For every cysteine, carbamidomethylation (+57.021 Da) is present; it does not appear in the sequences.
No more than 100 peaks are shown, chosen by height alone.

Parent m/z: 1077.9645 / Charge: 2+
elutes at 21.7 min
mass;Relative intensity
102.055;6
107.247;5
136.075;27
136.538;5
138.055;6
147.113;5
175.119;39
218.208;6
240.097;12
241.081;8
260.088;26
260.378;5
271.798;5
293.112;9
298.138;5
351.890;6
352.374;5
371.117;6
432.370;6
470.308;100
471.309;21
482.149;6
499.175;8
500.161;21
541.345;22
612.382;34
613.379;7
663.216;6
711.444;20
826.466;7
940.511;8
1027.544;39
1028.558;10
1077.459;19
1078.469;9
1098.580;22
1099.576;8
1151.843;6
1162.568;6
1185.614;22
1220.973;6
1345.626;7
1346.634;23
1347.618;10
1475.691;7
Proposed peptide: EQ(+0.98)SGDYECSASNDVAAPVVR [strong, 95%]
Theoretical neutral mass: 2153.9171 Da | Bonds covered: 11 of 19 | Observed mass: 2153.914 Da | Order taken from the database: E1-E7, P17-V19
Matched peaks:
470.31  y4
1027.54  y10
175.12  y1
612.38  y6
136.08  imm(Y)
260.09  internal-SGD
541.35  y5
1098.58  y11
1185.61  y12
500.16  b5-H2O
471.31  y4 isotope
711.44  y7
293.11  internal-YE
1099.58  y11 isotope
940.51  y9
241.08  b2-H2O
1345.63  y13
826.47  y8
102.06  a1
663.22  b6-H2O

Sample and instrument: Sampled organism(s): Homo sapiens. The sample: run type: fraction series; material: post-mortem brain tissue; clinical group: dementia; fraction: ERLIC fraction 14. Protease for the digest: trypsin. Fragmentation = HCD.